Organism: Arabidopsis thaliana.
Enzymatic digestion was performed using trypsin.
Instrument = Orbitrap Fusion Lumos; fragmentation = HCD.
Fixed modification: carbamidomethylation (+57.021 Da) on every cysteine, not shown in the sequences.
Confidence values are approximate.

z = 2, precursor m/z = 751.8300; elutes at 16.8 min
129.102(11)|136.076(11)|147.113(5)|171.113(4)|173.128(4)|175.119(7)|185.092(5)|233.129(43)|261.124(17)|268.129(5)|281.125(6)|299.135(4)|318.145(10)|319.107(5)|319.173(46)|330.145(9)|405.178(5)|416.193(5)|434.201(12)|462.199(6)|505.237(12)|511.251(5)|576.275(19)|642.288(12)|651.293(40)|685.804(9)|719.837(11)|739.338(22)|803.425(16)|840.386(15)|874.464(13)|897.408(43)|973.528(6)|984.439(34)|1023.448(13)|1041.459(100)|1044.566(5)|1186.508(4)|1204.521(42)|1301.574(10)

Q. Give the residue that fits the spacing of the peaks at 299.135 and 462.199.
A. Observed 163.064, residue mass 163.063, matched to tyrosine (Y).

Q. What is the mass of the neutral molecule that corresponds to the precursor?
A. The calculation (m/z − 1.00728) × 2 returns 1501.645 Da.

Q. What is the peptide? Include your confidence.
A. GGSPYGSGTYAADGSR [99%]

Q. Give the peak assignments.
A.
ion	m/z
imm(Y)	136.076
y1	175.119
internal SP	185.092
internal PY-CO	233.129
internal PY	261.124
b4-H2O	281.125
b4	299.135
internal PYG	318.145
y3	319.173
internal GSPY	405.178
y4-H2O	416.193
y4	434.201
b5	462.199
y5	505.237
y6	576.275
y13-H2O^2+	642.288
y13^2+	651.293
y14-H2O^2+	685.804
y7	739.338
y8	840.386
y9	897.408
y10	984.439
y11-H2O	1023.448
y11	1041.459
y12-H2O	1186.508
y12	1204.521
y13	1301.574

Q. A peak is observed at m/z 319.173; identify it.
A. m/z 319.173 = y3; the last 3 residues (GSR), charge 1+.

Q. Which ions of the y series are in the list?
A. y1, y3, y4, y5, y6, y7, y8, y9, y10, y11, y12 and y13.

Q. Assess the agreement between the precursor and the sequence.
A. The calculated m/z equals 751.8290; accordingly, the error equals +1.4 ppm.